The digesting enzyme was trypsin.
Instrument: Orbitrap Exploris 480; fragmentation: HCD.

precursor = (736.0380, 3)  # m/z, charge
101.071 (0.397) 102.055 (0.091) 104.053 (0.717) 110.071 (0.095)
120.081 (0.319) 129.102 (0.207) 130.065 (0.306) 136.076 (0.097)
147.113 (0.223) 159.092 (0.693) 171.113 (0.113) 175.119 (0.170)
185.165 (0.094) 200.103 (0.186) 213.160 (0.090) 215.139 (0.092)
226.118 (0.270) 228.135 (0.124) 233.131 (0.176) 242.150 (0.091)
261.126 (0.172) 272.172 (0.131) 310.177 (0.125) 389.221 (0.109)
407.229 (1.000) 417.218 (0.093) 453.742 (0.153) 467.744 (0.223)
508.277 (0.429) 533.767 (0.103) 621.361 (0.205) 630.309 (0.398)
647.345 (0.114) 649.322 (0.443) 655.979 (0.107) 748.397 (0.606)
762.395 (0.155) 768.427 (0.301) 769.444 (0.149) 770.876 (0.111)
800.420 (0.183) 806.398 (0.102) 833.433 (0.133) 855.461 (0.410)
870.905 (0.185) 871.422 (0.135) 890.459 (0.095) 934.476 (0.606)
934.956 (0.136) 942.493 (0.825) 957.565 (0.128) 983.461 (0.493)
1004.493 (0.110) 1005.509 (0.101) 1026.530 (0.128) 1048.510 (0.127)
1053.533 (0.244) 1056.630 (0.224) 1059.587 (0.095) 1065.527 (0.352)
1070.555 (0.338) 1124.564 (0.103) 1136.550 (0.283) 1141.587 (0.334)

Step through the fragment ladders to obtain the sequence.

The precursor sits at m/z 736.0380 with charge 3+, so the neutral mass is 2205.092 Da.

From the C-terminus, the y series, with water plus one proton (19.018) as its origin:
y1 147.113: +128.095 = K
y2 310.177: +163.064 = Y
y3 407.229: +97.052 = P
y4 508.277: +101.048 = T
y5 621.361: +113.084 = L/I
y6 768.427: +147.066 = F
y7 855.461: +87.034 = S
y8 942.493: +87.032 = S
y9 1070.555: +128.062 = Q
y10 1141.587: +71.032 = A
What is left from the last y ion to MH+: 1064.51 = a gap, left open

Series: b; read from: N-terminus; start: a proton (1.007):
b(n) 649.322: +648.315 = a gap, left open
b(n) 748.397: +99.075 = V
b(n) 934.476: +186.079 = W
b(n) 1065.527: +131.051 = M
b(n) 1136.550: +71.023 = A

Together the steps give <gap 648.315>VWMAQSSFLTPYK, with each open stretch written as its mass. Leu and Ile weigh the same, so both are written L.

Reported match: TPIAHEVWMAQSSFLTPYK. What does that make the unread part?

TPIAHE weighs 648.323, for the gap of 648.315.
Its calculated mass is 2205.093 Da, and the precursor gives 2205.092.

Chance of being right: 0.99
Interpreted peaks: y3 (407.229) | y8 (942.493) | imm M (104.053) | imm W (159.092) | b8 (934.476) | b7 (748.397) | b6 (649.322) | y4 (508.277) | y7 (855.461) | imm Q (101.071) | b9 (1065.527) | y9 (1070.555) | y10 (1141.587) | imm F (120.081) | y6 (768.427) | b10 (1136.550) | y9-NH3 (1053.533) | b8(2+) (467.744) | y1 (147.113) | y1-H2O (129.102) | y5 (621.361) | int AQ (200.103) | int PY (261.126) | y2 (310.177) | a2 (171.113) | y13-NH3(2+) (770.876) | y17(2+) (1004.493) | y3-H2O (389.221) | y10-NH3 (1124.564) | imm Y (136.076) | imm H (110.071) | int LT (215.139) | imm E (102.055)